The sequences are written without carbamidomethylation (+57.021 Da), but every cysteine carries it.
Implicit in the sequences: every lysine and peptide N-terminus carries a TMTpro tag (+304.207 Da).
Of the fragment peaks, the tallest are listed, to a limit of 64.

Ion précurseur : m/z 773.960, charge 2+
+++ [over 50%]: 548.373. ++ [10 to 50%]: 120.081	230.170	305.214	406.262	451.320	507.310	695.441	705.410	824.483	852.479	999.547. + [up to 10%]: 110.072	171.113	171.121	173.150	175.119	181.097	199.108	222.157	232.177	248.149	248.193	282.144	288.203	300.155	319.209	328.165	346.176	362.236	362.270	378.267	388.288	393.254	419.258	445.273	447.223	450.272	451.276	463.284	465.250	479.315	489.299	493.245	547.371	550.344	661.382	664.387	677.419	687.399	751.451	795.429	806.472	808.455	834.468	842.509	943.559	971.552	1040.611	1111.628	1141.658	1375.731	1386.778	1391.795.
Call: TTPTFFPK
Reliability: almost certain, 99%
Mods: only the fixed ones; Theoretical neutral mass: 1545.9052 Da; Matched intensity: 74%; Neutral mass: 1545.905 Da
Fragment annotation: F immonium (120.081), internal TP-CO (171.113), internal TP-H2O (181.097), internal TP (199.108), internal TPT-H2O (282.144), internal TPT (300.155), whole tag (305.214), internal PTF-H2O (328.165), internal PTF (346.176), a1 (378.267), b1 (406.262), internal TPTF (447.223), y1 (451.320), a2 (479.315), b2-H2O (489.299), internal PTFF (493.245), b2 (507.310), y2 (548.373), a4 (677.419), b4-H2O (687.399), y3 (695.441), b4 (705.410), a5 (824.483), b5-H2O (834.468), y4 (842.509), b5 (852.479), y5 (943.559), a6 (971.552), b6 (999.547), y6 (1040.611), y7 (1141.658)

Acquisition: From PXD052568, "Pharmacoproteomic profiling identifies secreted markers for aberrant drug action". Sampled organism(s): Homo sapiens. Experimental condition: strain: HepaRG. The proteins underwent trypsin digestion.